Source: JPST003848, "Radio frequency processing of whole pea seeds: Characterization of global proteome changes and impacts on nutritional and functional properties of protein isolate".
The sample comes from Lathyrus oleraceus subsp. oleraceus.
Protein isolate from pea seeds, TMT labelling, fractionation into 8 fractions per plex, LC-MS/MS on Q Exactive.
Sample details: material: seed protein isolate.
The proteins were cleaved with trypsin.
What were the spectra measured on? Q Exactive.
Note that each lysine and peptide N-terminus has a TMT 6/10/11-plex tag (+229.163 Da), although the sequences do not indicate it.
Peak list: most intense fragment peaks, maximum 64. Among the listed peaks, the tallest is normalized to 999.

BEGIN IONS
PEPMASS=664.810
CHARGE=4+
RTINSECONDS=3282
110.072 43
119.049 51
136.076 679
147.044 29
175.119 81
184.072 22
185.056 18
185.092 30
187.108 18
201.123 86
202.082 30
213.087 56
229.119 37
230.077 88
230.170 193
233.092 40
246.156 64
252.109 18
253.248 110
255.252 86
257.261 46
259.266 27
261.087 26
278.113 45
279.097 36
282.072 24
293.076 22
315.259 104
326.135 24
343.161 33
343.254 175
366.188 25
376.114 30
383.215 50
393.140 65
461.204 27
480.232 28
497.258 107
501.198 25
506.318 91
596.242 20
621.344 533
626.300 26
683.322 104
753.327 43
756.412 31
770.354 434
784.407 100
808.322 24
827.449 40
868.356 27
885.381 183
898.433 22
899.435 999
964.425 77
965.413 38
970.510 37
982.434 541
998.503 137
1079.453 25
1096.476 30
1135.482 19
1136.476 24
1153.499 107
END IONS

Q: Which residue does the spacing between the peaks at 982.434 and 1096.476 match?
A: Peak-to-peak difference 114.042; matches asparagine (N), residue mass 114.043.

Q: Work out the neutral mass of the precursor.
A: By the relation M = (m/z − 1.00728) × 4, M is 2655.211 Da.

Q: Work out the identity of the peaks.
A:
y(1) +R 175.119
y(2) +A 246.156
y(3) +H 383.215
y(4) +N 497.258
y(5) +E 626.300
y(6) +G 683.322
y(7) +S 770.354
y(8) +D 885.381
y(9) +P 982.434
y(10) +N 1096.476
y(11) +G 1153.499
y(13)^3+ +DL 461.204
b(1) +I 343.254
b(2) +Y 506.318
b(3) +D 621.344
b(4) +Y 784.407
b(5) +D 899.435
b(6) +V 998.503
y(3)-NH3 366.188
y(4)-NH3 480.232
y(7)-NH3 753.327
y(8)-NH3 868.356
y(9)-H2O 964.425
y(9)-NH3 965.413
y(10)-NH3 1079.453
y(11)-H2O 1135.482
y(11)-NH3 1136.476
a(1) 315.259
a(4) 756.412
a(6) 970.510
internal-PD-CO 185.092
internal-DL-CO 201.123
internal-ND-CO 202.082
internal-PD 213.087
internal-DL 229.119
internal-ND 230.077
internal-NH 252.109
internal-YN 278.113
internal-YD 279.097
internal-NDL 343.161
internal-YND 393.140
imm H 110.072
imm Y 136.076
tag ion 230.170

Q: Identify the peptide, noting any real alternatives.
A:
* IYDYDVYNDLGNPDSGENHAR - 99%